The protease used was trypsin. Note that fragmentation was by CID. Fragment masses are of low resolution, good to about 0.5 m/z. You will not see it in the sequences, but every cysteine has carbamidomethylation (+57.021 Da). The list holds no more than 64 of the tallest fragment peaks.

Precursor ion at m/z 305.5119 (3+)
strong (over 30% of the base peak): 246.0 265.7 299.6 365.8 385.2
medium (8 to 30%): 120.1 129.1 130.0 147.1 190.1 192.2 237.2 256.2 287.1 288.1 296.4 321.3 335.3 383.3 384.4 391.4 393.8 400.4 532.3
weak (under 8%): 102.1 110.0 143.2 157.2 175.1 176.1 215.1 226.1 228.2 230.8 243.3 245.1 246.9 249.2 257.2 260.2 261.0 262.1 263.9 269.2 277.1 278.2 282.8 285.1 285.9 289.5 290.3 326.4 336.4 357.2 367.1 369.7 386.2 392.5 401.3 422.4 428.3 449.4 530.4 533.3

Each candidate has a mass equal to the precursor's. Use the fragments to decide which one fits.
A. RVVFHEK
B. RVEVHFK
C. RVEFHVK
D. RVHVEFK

C
Matches among the b and y ions: 4 for A, 7 for B, 12 for C and 6 for D.

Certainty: 99%
What each peak is: 147.1 (y1 +K) | 383.3 (y3 +HV) | 192.2 (y3++) | 530.4 (y4 +F) | 265.7 (y4++) | 256.2 (b2 +RV) | 385.2 (b3 +E) | 532.3 (b4 +F) | 335.3 (b5++ +H) | 321.3 (y5-H2O++) | 357.2 (a3) | 299.6 (parent-H2O+++) | 110.0 (imm(H)) | 120.1 (imm(F)) | 386.2 (b3 isotope) | 533.3 (b4 isotope)